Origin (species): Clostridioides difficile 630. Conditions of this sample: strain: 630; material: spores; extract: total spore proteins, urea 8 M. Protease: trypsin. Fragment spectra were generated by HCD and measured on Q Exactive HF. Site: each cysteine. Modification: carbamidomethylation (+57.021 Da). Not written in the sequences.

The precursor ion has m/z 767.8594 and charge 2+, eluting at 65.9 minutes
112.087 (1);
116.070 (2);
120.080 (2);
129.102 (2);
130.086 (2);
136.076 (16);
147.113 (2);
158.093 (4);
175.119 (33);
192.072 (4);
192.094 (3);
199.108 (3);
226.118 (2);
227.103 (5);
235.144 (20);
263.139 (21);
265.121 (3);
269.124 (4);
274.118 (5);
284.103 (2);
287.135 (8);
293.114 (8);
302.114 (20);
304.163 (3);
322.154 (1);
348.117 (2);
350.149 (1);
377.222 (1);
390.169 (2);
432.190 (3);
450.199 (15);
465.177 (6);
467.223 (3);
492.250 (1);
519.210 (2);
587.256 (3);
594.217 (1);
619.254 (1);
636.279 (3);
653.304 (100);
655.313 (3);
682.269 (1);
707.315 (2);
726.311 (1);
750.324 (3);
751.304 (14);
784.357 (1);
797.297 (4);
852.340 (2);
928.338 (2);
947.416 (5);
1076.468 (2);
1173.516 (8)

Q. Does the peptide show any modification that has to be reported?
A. No modifications to list.

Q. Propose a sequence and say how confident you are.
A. VYVPEYEYDMVK 99%

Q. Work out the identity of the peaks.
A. 263.139 is b(2), 235.144 is a(2), 136.076 is Imm-Y, 1173.516 is y(9), 947.416 is y(7), 797.297 is int(PEYEYD), 587.256 is y(9)^2, 655.313 is y(5), 519.210 is int(PEYE), 147.113 is y(1), 1076.468 is y(8), 390.169 is int(PEY), 129.102 is y(1)-H2O, 130.086 is y(1)-NH3, 377.222 is y(3), 682.269 is int(PEYEY), 784.357 is y(6), 492.250 is y(4)